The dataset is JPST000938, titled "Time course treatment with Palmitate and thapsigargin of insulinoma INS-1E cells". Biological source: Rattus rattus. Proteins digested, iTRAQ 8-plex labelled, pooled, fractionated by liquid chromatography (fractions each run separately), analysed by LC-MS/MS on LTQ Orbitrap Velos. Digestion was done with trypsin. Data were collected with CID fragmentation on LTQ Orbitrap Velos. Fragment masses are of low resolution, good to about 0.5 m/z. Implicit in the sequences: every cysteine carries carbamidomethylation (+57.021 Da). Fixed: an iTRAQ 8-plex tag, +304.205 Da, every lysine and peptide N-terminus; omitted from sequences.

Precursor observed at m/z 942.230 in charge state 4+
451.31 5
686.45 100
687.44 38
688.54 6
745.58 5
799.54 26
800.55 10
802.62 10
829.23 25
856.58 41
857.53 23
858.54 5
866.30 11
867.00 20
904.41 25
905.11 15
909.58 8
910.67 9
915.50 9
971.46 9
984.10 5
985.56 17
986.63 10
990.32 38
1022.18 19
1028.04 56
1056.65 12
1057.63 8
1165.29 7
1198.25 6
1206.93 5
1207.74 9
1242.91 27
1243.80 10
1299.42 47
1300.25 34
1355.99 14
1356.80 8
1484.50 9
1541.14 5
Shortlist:
#1 SAYDSTM[Oxidation]ETM[Oxidation]NYAQIRTIAIIAEGIPEALTR: 90%
Modified residues: oxidation on M7 and oxidation on M10
Chemical formula: C155[13C]7H265N42[15N]O55S2
Explained intensity: 56%
Bond coverage: 9 of 30
Order not shown by the fragments: S1-I15, R16-I18, P26-R31
Ion assignments:
686.45  y6
799.54  y7
856.58  y8
985.56  y9
1056.65  y10
1022.18  b15^2+
1206.93  b18^2+
1242.91  b19^2+
1299.42  b20^2+
1355.99  b21^2+
1484.50  b24^2+
1541.14  b25^2+
1198.25  b18-18^2+
687.44  y6 13C
800.55  y7 13C
857.53  y8 13C
986.63  y9 13C
1057.63  y10 13C